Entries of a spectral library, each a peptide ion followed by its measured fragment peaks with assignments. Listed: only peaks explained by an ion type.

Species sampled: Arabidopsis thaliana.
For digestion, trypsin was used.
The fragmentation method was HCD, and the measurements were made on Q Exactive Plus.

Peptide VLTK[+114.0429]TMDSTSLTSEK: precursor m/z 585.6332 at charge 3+
1. 1199.541 <29> = y11
2. 1181.524 <8> = y11-H2O
3. 1098.496 <13> = y10
4. 967.455 <27> = y9
5. 852.424 <18> = y8
6. 828.404 <6> = y14++
7. 771.865 <27> = y13++
8. 765.398 <13> = y7
9. 762.863 <15> = y13-H2O++
10. 721.344 <10> = y12++
11. 712.342 <7> = y12-H2O++
12. 664.349 <45> = y6
13. 576.280 <6> = int(TK[+114.0429]TM)
14. 464.233 <32> = y4
15. 457.279 <5> = int(LTK[+114.0429])
16. 445.239 <11> = int(TK[+114.0429]T)
17. 363.186 <13> = y3
18. 344.191 <22> = int(TK[+114.0429])
19. 215.138 <14> = int(LT)
20. 213.159 <42> = b2
21. 201.123 <12> = int(SL)
22. 197.128 <5> = int(LT-H2O)
23. 189.086 <9> = int(ST)
24. 187.143 <21> = int(LT-CO)
25. 185.164 <100> = a2
26. 173.128 <32> = int(SL-CO)
27. 161.091 <5> = int(ST-CO)
28. 147.113 <20> = y1
29. 130.086 <12> = y1-NH3
30. 129.102 <48> = y1-H2O
31. 104.053 <7> = immonium M
32. 102.055 <6> = immonium E
Match confidence: 0.99

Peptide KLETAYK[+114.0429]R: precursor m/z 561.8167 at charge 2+
1. 994.533 <70> = y7
2. 881.449 <100> = y6
3. 863.441 <13> = y6-H2O
4. 752.407 <36> = y5
5. 651.360 <17> = y4
6. 552.810 <38> = parent-H2O++
7. 242.186 <15> = b2
8. 175.120 <35> = y1
9. 136.076 <17> = immonium Y
10. 101.108 <11> = a1
Match confidence: 0.99

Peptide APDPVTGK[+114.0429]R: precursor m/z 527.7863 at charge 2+
1. 886.475 <42> = y7
2. 771.447 <100> = y6
3. 674.391 <14> = y5
4. 575.327 <34> = y4
5. 492.266 <36> = y8++
6. 474.277 <10> = y3
7. 443.741 <8> = y7++
8. 434.738 <5> = y7-H2O++
9. 386.227 <61> = y6++
10. 377.222 <3> = y6-H2O++
11. 284.124 <38> = b3
12. 213.087 <45> = int(PD)
13. 201.123 <4> = int(VT)
14. 197.128 <5> = int(PV)
15. 185.092 <7> = int(PD-CO)
16. 175.119 <13> = y1
17. 169.133 <9> = int(PV-CO)
18. 169.097 <21> = b2
19. 141.102 <31> = a2
20. 112.087 <3> = immonium R-NH3
Match confidence: 0.99

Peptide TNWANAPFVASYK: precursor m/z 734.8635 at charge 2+
1. 1253.631 <28> = y11
2. 1067.552 <77> = y10
3. 996.513 <75> = y9
4. 979.480 <7> = y9-NH3
5. 882.473 <37> = y8
6. 865.454 <19> = y8-NH3
7. 811.436 <100> = y7
8. 726.354 <9> = parent-NH3++
9. 658.298 <8> = b6
10. 641.267 <8> = b6-NH3
11. 618.805 <9> = y11-NH3++
12. 570.232 <8> = b5-NH3
13. 567.315 <12> = y5
14. 473.214 <9> = b4
15. 468.246 <24> = y4
16. 456.187 <8> = b4-NH3
17. 415.233 <7> = int(APFV)
18. 402.177 <36> = b3
19. 397.207 <18> = y3
20. 385.150 <8> = b3-NH3
21. 372.165 <12> = int(NWA)
22. 344.196 <10> = int(PFV)
23. 310.176 <8> = y2
24. 258.124 <11> = int(WA)
25. 216.098 <86> = b2
26. 199.071 <8> = b2-NH3
27. 159.092 <75> = immonium W
28. 147.113 <22> = y1
29. 136.076 <32> = immonium Y
30. 130.087 <12> = y1-NH3
31. 129.102 <25> = y1-H2O
32. 120.081 <26> = immonium F
Match confidence: 0.99